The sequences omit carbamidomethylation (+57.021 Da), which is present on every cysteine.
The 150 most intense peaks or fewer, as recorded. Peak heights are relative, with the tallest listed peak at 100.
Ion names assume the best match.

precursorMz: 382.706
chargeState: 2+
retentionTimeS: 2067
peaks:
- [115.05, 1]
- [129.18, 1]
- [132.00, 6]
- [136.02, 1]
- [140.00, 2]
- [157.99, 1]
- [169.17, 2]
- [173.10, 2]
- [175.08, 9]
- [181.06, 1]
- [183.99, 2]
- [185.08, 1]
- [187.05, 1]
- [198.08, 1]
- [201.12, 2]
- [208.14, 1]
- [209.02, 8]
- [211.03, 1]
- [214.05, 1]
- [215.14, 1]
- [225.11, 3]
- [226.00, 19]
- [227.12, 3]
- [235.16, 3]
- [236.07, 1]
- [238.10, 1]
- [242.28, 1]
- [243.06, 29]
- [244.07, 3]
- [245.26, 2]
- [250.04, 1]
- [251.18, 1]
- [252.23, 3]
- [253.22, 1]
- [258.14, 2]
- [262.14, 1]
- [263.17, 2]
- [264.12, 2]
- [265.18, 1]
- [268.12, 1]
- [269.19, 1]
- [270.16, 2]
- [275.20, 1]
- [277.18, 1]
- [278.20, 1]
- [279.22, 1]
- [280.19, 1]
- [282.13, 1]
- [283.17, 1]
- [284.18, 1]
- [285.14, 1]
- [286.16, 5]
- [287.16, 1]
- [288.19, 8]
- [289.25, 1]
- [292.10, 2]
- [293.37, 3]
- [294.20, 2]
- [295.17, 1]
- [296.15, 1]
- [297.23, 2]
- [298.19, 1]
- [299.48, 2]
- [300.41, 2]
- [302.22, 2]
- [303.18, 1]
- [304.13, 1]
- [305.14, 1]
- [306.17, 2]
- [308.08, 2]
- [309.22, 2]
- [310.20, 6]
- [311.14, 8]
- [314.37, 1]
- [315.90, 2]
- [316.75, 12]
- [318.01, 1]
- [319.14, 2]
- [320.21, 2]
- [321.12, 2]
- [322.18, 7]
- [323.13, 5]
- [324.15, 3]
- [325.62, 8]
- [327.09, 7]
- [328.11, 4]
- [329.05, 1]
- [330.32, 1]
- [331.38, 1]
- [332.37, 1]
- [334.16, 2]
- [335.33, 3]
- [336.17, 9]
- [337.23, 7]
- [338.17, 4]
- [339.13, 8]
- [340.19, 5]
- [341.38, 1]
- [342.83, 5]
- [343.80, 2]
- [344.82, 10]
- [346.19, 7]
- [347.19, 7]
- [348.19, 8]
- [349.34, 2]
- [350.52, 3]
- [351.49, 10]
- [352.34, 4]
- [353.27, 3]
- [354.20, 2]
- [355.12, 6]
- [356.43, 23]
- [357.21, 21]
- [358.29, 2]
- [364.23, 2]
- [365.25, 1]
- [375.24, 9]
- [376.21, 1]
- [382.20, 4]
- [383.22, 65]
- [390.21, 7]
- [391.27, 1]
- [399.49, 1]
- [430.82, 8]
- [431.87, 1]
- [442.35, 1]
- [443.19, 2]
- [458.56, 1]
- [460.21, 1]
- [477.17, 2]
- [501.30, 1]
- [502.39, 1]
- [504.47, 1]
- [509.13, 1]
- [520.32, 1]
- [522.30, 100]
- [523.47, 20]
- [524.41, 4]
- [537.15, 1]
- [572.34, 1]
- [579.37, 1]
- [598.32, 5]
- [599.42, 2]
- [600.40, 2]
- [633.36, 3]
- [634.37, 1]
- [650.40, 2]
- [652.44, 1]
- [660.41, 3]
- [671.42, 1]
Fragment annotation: {"175.08": "y1 +R", "375.24": "y3 +VT", "522.30": "y4 +F", "243.06": "b3 +GAN", "390.21": "b4 +F", "225.11": "b3-H2O", "226.00": "b3-NH3", "376.21": "y3 iso1", "391.27": "b4 iso1", "523.47": "y4 iso1"}
Matches:
1. GANFVTR [0.20]
2. QGFGSRL [0.05]
The fragments do not clearly separate these candidates.

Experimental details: The sample was obtained from Homo sapiens. Experimental condition: material: serum; extract: affinity purification. Enzymatic digestion was performed using trypsin. Acquisition details: instrument LTQ Orbitrap Velos, fragmentation CID. Low-resolution MS/MS; allow 0.5 m/z on fragment masses.